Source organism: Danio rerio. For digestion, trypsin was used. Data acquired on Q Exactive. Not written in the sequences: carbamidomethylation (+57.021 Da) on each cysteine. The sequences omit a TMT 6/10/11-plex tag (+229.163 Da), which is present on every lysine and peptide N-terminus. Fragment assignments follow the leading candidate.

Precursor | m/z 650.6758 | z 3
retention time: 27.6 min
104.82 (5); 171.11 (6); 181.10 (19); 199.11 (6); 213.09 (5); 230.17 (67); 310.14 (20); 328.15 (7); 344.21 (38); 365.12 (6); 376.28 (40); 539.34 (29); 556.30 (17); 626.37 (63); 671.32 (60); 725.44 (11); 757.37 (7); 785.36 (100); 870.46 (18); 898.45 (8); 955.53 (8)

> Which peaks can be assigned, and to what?
y1 = 376.28, y2 = 539.34, y3 = 626.37, y4 = 725.44, y6 = 955.53, b1 = 344.21, b3 = 556.30, b4 = 671.32, b5 = 785.36, b6 = 898.45, a5 = 757.37, a6 = 870.46, PT-28 internal = 171.11, PT-18 internal = 181.10, PT internal = 199.11, PD internal = 213.09, PTE-18 internal = 310.14, PTE internal = 328.15, whole tag = 230.17

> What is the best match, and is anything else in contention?
NPDDNIPTEVSYK
Match confidence: confident, 99%

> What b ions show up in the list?
b1, b3, b4, b5 and b6.

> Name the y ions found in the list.
y1, y2, y3, y4 and y6.

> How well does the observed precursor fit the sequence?
Theory gives m/z 650.6789; the error is then -4.7 ppm.